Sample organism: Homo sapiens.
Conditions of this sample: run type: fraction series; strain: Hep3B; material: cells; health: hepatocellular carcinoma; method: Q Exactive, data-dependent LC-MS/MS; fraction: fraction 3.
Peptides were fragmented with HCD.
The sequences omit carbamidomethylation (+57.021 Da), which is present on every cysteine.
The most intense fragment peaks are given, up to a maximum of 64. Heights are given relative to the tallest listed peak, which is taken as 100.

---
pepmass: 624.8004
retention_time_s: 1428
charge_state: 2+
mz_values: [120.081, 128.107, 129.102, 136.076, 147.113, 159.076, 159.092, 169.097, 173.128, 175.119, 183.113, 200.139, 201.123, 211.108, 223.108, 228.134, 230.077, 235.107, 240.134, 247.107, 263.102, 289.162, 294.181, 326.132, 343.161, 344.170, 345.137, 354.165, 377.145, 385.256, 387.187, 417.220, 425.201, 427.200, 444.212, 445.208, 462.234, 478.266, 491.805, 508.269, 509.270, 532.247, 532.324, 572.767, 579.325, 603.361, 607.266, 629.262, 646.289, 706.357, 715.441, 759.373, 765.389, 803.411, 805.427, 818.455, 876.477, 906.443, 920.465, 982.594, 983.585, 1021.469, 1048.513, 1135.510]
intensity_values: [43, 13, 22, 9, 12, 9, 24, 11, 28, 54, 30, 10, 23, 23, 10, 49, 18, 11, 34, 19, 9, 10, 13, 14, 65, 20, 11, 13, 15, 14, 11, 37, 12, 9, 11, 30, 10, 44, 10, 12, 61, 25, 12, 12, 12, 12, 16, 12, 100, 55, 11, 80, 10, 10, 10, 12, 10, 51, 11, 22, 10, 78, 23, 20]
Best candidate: LNDFLNDQNR (0.99)
PTMs: none
Calculated monoisotopic mass: 1247.5895 Da
Precursor mass error: -2.6 ppm
Bond coverage: 9 of 9
From protein: Hydroxymethylglutaryl-CoA synthase, cytoplasmic (HMGCS1, Q01581)
Position in protein: 280-289
Order not shown by the fragments: none
Marked peaks:
175.12 y1
289.16 y2
417.22 y3
532.25 y4
646.29 y5
759.37 y6
906.44 y7
1021.47 y8
1135.51 y9
228.13 b2
343.16 b3
629.26 y5-17
445.21 y7-17^2
211.11 b2-17
326.13 b3-17
200.14 a2
230.08 internal ND
235.11 internal DF-28
263.10 internal DF
377.15 internal NDF
120.08 imm(F)